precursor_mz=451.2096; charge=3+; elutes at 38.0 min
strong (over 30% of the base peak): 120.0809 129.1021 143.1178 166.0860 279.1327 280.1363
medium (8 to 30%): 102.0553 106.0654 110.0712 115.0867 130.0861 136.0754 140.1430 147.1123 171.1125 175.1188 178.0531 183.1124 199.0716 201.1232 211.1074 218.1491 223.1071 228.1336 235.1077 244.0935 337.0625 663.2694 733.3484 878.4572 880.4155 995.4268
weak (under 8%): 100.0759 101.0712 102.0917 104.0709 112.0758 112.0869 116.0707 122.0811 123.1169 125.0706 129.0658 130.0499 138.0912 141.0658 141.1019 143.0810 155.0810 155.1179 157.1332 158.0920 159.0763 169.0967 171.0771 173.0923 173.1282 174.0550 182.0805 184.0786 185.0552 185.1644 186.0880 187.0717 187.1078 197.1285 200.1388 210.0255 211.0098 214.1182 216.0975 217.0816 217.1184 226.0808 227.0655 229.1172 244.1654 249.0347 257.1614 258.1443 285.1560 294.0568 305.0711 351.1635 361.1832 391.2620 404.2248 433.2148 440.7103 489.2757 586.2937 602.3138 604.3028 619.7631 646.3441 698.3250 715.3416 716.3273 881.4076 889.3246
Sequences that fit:
#1 LNEDFEDRDAK (99%)
Chemical formula: C56H86N16O23
Calculated mass: 1350.6052 Da
Precursor error: +1.3 ppm
Share of listed intensity explained: 29%
Peak annotations: Imm-E 102.0553, Imm-R-NH3 112.0869, Imm-F 120.0809, y_1-H2O 129.1021, y_1-NH3 130.0861, y_1 147.1123, a_2 200.1388, y_2-NH3 201.1232, b_2-NH3 211.1074, y_2 218.1491, b_2 228.1336, y_7(2+) 440.7103, y_4 489.2757, y_5-H2O 586.2937, y_5 604.3028, y_10(2+) 619.7631, y_6-H2O 715.3416, y_6 733.3484, y_7 880.4155

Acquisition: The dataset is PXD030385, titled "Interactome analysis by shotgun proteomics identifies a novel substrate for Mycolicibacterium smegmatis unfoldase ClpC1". Biological source: Mycolicibacterium smegmatis MC2 155. The enzyme used for digestion was trypsin. The measurements were made on Q Exactive.